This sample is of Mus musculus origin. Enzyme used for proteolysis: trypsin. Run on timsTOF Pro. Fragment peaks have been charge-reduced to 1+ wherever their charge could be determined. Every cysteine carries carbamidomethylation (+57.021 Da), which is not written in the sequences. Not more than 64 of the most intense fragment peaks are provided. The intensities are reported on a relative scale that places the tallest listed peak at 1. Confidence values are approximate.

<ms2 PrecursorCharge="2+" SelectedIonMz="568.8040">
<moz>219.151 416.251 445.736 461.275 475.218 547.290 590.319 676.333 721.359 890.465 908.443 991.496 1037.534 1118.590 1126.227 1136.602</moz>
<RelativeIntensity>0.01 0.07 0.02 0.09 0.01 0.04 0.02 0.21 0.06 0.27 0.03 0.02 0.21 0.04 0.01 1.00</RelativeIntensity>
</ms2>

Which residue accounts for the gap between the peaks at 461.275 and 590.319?
Measured gap 129.044 versus residue mass 129.043: a match to glutamate (E).

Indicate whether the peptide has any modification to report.
Yes. What should be reported: hydroxyisobutyrylation on K3.

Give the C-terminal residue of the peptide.
Lysine, i.e. K.

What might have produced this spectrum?
VFK(+86.04)EMPATK, good, 90%

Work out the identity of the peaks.
a2: 219.151
y4: 416.251
y7 2+: 445.736
b3: 461.275
int(K(+86.04)EM): 475.218
y5: 547.290
b4: 590.319
y6: 676.333
b5: 721.359
y7: 890.465
y8: 1037.534
p: 1136.602